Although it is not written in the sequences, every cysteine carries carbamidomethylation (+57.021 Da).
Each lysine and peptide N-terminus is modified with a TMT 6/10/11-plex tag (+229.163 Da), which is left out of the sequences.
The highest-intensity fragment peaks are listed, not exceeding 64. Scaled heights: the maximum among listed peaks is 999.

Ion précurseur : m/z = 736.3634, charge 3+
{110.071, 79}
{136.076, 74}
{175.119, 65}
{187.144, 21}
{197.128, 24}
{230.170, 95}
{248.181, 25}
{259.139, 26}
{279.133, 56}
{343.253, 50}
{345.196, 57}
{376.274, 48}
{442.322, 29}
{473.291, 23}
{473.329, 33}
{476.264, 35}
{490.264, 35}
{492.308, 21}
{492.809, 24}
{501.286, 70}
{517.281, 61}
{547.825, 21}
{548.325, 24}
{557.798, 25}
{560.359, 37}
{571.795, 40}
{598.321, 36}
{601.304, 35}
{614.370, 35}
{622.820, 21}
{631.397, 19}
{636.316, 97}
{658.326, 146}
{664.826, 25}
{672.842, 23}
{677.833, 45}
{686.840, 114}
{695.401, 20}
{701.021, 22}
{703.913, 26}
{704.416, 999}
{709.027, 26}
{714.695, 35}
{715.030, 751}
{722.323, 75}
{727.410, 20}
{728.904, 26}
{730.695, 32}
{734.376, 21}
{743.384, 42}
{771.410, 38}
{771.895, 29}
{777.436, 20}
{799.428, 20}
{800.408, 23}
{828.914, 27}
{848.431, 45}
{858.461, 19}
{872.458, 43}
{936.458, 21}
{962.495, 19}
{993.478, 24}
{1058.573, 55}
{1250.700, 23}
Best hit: DRPFAYYETLGGGM(+15.99)GATR (99%)
PTMs: oxidation on M14; Elemental formula: C94[13C]4H148N25[15N]O30S; Error: +0.2 ppm; Bonds covered: 10 of 17; Neutral mass: 2206.068 Da
Labelled peaks:
136.08  immonium Y
175.12  y1
230.17  cleaved tag
259.14  y2-NH3
345.20  b1
490.26  b6^2
571.80  b7^2
601.30  y7-CH4SO
636.32  b8^2
658.33  y8-CH4SO
677.83  b9-H2O^2
686.84  b9^2
715.03  prec-CH4SO^3
722.32  y8
727.41  b4-H2O
730.70  prec-NH3^3
734.38  b10-H2O^2
743.38  b10^2
771.41  y9-CH4SO
771.90  b11^2
799.43  b5-NH3
800.41  b12^2
828.91  b13^2
872.46  y10-CH4SO
936.46  y10
962.50  b6-NH3
Further peaks fit a co-eluting peptide: DGVIYATM(+15.99)K [z=2] - y1 376.27, b3 501.29, b4 614.37, b5 777.44, y5 858.46

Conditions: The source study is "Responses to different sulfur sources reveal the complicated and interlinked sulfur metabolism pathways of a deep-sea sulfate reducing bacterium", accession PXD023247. Species: Oceanidesulfovibrio marinus. Sample details: run type: fraction series; strain: CS1; material: cells. The peptides come from proteins digested with trypsin. Fragmentation was carried out by HCD, with Q Exactive Plus as the instrument.